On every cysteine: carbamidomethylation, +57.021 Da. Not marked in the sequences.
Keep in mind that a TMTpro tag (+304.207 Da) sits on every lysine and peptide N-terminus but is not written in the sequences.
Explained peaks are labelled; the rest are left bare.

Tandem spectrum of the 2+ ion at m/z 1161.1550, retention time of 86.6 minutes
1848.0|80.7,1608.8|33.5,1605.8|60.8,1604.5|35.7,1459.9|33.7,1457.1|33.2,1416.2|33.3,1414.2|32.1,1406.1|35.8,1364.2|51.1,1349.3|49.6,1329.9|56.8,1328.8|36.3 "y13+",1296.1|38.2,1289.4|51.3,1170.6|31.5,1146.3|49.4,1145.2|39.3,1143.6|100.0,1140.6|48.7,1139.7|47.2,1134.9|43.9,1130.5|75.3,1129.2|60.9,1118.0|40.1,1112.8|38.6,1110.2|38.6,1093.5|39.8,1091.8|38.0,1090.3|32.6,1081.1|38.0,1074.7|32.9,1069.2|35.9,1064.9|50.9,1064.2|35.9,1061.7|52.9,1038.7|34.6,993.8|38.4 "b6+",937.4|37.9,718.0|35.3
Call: AVLEYLTAEILELAGNAAR
Estimated probability: 45%
Next best: GPVGPPGAPGRHGSKGER (20%); something else (35%)
Another sequence also explains some of the peaks.
Precursor neutral mass: 2320.295 Da

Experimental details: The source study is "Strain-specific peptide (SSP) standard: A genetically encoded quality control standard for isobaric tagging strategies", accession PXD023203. Sample from Mus musculus. Sample details: material: liver; mixed channels: liver from 8 mouse strains (129S1/SvImJ, A/J, C57BL/6J, CAST/EiJ, NOD/ShiLtJ, NZO/HlLtJ, PWK/PhJ, WSB/EiJ). The digestion used trypsin. The spectra come from Orbitrap Eclipse, and fragmentation was by CID. Fragment m/z values are accurate only to about 0.5.